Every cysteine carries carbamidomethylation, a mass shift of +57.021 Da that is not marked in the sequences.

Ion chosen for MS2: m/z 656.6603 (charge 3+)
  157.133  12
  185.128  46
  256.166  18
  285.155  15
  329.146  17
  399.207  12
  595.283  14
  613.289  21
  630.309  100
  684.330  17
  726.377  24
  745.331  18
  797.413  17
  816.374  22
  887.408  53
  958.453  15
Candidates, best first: {"LAAAAAADAAAAAAAADPEAADK": "90%"}
Formula: C82H134N24O32; Error: -0.3 ppm; Intensity explained: 88%; Cleavages seen: 9 of 22; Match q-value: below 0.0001; Protein match: Protein kinase domain-containing protein (CHLRE_17g717100v5, A0A2K3CQ32); Protein's organism: Chlamydomonas reinhardtii; Observed mass: 1966.959 Da; Residues whose order the peaks leave open: L1-A2, A4-A9, P18-K23
Labelled peaks:
157.133  a(2)
185.128  b(2)
256.166  b(3)
285.155  internal AAAA
329.146  internal AAAD
595.283  y(21)+++
630.309  y(6)
726.377  b(9)
745.331  y(7)
797.413  b(10)
816.374  y(8)
887.408  y(9)
958.453  y(10)

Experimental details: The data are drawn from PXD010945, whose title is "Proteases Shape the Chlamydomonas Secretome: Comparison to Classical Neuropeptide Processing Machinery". The biological source of the sample is Chlamydomonas reinhardtii. Sample details: material: soluble secretome of mating gametes; extract: SDS-PAGE gel slice, tryptic digest. Proteins were subjected to digestion with trypsin. Mass spectrometer: Orbitrap Fusion.